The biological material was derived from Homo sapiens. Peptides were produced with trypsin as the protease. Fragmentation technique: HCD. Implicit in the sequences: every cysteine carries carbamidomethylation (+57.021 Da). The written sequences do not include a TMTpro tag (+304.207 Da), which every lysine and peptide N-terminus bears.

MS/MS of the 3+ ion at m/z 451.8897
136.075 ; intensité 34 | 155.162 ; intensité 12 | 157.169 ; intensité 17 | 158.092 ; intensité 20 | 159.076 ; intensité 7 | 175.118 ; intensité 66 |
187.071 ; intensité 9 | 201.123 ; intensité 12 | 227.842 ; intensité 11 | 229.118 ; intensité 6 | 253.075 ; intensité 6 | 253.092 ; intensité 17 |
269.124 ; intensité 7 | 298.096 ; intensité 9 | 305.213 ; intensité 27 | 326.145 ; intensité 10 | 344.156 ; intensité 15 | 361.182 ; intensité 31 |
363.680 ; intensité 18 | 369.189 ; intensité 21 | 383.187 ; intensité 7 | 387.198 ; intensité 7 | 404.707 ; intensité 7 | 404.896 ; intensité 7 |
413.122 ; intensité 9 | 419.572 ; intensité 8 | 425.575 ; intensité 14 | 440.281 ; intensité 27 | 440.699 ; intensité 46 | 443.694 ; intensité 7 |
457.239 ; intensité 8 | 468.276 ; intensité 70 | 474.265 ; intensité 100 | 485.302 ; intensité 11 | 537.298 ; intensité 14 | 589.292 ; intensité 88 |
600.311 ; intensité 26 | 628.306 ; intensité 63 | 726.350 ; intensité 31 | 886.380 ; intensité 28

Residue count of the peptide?
The peptide has 8 residues.

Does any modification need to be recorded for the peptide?
None.

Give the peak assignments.
y1	175.118
y3	361.182
y4	474.265
y5	589.292
y6	726.350
y6(2+)	363.680
y7	886.380
y7(2+)	443.694
b1	468.276
b2	628.306
b3(2+)	383.187
b4(2+)	440.699
y1-NH3	158.092
y3-NH3	344.156
y4-NH3	457.239
a1	440.281
a2	600.311
internal-GE-CO	159.076
internal-GE	187.071
internal-DL-CO	201.123
internal-DL	229.118
internal-HD	253.092
internal-CH	298.096
internal-CHD	413.122
immonium Y	136.075
cleaved tag	305.213

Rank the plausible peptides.
- YCHDLGER (very high, 99%)

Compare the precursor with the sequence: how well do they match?
Since the calculated m/z is 451.8895, the error works out to +0.4 ppm.

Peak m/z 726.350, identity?
The annotation at m/z 726.350 is y6, which stands for the last 6 residues (HDLGER), charge 1+.